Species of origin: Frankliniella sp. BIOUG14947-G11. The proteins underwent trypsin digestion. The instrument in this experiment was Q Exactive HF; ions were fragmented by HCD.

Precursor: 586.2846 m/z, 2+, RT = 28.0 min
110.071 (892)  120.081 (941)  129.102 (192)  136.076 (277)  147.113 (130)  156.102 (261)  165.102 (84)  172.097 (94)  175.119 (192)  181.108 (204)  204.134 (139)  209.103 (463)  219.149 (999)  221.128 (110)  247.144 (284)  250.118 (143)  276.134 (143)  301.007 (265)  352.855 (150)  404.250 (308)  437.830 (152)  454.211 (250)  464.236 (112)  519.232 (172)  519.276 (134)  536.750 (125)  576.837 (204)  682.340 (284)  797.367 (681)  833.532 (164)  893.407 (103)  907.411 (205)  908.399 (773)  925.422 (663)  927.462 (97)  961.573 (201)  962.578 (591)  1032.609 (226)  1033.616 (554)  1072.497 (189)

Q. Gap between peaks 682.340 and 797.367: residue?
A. Between the peaks lies a gap of 115.027, matching aspartate (D), for which the residue mass is 115.027.

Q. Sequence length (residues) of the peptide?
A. Length: 9 residues.

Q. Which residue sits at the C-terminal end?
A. Lysine, symbol K.

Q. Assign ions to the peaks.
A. 147.113: y_1 +K, 204.134: y_2 +G, 404.250: y_3 +K[+72.0211], 519.276: y_4 +D, 682.340: y_5 +Y, 797.367: y_6 +D, 925.422: y_7 +Q, 1072.497: y_8 +F, 536.750: y_8²⁺, 247.144: b_2 +VF, 129.102: y_1-H2O, 907.411: y_7-H2O, 908.399: y_7-NH3, 454.211: y_7-H2O²⁺, 219.149: a_2, 276.134: int. FQ, 120.081: F immonium, 136.076: Y immonium

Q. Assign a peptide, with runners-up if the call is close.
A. VFQDYDK[+72.0211]GK - 90%

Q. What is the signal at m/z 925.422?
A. m/z 925.422 is due to y_7, that is, the last 7 residues (QDYDKGK), charge 1+.

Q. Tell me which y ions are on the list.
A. y1, y2, y3, y4, y5, y6, y7 and y8.

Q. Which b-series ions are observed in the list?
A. b2.